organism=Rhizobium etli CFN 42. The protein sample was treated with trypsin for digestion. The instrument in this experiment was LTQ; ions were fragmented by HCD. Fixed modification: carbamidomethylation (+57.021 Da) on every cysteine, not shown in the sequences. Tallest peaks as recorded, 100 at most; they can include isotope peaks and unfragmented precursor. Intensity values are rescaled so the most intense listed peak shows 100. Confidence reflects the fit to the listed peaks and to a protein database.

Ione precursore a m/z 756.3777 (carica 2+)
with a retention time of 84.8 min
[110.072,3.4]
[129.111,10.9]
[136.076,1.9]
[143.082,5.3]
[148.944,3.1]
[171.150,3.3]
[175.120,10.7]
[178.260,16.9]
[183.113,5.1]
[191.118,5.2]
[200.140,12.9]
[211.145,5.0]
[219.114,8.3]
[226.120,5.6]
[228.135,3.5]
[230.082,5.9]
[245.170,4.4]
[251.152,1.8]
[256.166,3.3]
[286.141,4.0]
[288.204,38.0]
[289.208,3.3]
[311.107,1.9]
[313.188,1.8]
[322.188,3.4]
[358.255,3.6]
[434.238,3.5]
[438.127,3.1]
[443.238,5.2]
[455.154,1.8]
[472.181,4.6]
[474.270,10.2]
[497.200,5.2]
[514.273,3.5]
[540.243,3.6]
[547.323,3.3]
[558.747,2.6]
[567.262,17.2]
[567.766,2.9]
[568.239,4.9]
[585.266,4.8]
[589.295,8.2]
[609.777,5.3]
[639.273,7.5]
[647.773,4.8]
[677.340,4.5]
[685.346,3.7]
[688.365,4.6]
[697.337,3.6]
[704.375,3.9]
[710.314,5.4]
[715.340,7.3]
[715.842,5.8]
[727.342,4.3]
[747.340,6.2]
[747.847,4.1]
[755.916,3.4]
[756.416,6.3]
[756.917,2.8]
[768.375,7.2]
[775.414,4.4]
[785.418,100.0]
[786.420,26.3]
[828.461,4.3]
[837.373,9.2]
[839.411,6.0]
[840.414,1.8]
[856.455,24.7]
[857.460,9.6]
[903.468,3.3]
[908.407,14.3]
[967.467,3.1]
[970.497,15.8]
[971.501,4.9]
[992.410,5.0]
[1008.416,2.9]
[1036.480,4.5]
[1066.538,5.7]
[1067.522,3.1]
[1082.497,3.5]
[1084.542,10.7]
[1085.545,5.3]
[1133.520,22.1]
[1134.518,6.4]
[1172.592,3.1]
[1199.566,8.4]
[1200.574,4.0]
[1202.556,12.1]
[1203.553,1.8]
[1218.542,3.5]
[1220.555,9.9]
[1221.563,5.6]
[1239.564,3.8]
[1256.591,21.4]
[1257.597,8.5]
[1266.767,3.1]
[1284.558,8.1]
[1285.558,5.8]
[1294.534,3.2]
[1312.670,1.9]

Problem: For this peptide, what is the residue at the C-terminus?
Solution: R = arginine.

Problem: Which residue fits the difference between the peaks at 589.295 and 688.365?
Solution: With a residue mass of 99.068, valine (V) matches the gap of 99.070.

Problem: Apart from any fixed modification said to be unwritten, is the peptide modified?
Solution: No modifications to list.

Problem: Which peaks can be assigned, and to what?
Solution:
  143.08 b2
  175.12 y1
  256.17 b3
  286.14 int(LGD)
  288.20 y2
  289.21 y2 isotope
  313.19 b4
  474.27 y4
  589.30 y5
  639.27 b7-NH3
  685.35 y13++
  688.37 y6
  710.31 b8-NH3
  727.34 b8
  785.42 y7
  786.42 y7 isotope
  856.46 y8
  857.46 y8 isotope
  970.50 y9
  971.50 y9 isotope
  1066.54 y10-H2O
  1067.52 y10-NH3
  1084.54 y10
  1085.55 y10 isotope
  1199.57 y11
  1200.57 y11 isotope
  1239.56 y12-NH3
  1256.59 y12
  1257.60 y12 isotope

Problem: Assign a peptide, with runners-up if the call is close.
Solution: AALGDNNAPVDADIR 99%

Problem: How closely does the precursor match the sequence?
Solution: The calculated m/z equals 756.3761; accordingly, the error equals +2.2 ppm.